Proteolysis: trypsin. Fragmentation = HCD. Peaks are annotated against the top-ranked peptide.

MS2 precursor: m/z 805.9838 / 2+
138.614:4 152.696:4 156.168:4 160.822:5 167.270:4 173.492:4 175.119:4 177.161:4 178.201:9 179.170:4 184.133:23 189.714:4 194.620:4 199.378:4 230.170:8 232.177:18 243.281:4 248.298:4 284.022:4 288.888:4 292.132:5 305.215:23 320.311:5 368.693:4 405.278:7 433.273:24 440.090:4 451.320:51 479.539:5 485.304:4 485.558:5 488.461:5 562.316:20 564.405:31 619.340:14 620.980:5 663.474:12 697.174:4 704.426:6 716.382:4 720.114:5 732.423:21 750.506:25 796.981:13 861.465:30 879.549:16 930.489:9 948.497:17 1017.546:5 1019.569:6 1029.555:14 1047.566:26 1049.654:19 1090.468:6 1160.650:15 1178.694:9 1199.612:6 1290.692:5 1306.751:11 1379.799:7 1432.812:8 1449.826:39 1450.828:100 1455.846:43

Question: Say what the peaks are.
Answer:
305.22  whole tag
405.28  a1
433.27  b1
451.32  y1
562.32  b2
564.41  y2
619.34  b3
663.47  y3
704.43  a4
732.42  b4
750.51  y4
796.98  p-H2O++
861.47  b5
879.55  y5
930.49  b6-H2O
948.50  b6
1019.57  a7
1029.56  b7-H2O
1047.57  b7
1049.65  y7
1160.65  b8
1178.69  y8

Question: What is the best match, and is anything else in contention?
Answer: (+304.21)-QEGLESVLK(+304.21)
Confidence: confident, 99%